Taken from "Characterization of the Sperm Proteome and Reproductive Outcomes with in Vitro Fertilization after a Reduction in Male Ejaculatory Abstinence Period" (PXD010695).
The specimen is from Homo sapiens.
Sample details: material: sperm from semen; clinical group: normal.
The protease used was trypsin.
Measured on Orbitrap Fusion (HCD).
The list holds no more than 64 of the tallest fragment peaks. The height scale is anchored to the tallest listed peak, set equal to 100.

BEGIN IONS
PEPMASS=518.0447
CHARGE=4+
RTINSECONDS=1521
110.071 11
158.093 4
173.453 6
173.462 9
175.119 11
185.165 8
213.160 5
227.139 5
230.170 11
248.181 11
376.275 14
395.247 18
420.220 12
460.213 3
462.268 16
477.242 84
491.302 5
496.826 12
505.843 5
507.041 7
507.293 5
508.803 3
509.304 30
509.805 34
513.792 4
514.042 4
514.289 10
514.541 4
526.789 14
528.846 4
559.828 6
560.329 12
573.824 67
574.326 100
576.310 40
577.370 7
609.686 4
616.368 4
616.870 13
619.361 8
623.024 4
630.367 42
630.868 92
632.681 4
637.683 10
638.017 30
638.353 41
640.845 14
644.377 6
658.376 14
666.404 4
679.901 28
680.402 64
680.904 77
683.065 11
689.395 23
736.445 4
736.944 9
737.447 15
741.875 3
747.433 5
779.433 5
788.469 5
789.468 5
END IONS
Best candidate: not identified